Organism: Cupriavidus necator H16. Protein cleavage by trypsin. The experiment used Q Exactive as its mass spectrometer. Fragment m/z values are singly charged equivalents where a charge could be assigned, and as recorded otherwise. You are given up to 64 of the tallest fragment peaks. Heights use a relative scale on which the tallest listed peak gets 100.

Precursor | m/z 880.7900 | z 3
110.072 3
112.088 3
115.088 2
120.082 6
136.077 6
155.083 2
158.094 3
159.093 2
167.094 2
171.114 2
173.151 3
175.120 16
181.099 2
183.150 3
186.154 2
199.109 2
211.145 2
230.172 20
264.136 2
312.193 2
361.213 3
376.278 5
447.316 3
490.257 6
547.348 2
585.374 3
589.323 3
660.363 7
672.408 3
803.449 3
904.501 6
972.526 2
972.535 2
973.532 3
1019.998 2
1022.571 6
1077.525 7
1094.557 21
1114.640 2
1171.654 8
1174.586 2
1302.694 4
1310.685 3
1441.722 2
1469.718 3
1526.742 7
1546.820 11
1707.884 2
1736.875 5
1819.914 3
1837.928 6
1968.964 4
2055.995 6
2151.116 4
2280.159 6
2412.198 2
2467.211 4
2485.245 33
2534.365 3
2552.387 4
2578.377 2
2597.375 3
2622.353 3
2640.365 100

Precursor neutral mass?
Applying (m/z − 1.00728) × 3 yields 2639.348 Da.

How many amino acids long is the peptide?
It contains 21 residues.

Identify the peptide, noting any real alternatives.
1. (tmt)-MEVAYRDPFMGPLTMSPTLVR 0.99

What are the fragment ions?
imm(R-NH3): 112.088
imm(F): 120.082
imm(Y): 136.077
int GP: 155.083
y1-NH3: 158.094
int VA: 171.114
y1: 175.120
int PT-H2O: 181.099
int PL-CO: 183.150
int PT: 199.109
int PL: 211.145
whole tag: 230.172
int PLT: 312.193
b1: 361.213
b2: 490.257
y5: 585.374
b3: 589.323
b4: 660.363
y6: 672.408
y7: 803.449
y8: 904.501
b16-NH3++: 1019.998
b7-NH3: 1077.525
b7: 1094.557
y10: 1114.640
y11: 1171.654
b8-NH3: 1174.586
y12: 1302.694
a10: 1441.722
b10: 1469.718
b11: 1526.742
y14: 1546.820
b13: 1736.875
b14-H2O: 1819.914
b14: 1837.928
b15: 1968.964
b16: 2055.995
y19: 2151.116
y20: 2280.159
precursor: 2640.365

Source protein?
Dipeptidase (E6A55_24745, A0AAE5ZIC0), residues 428 to 448; number of other genes with the same peptide: 1.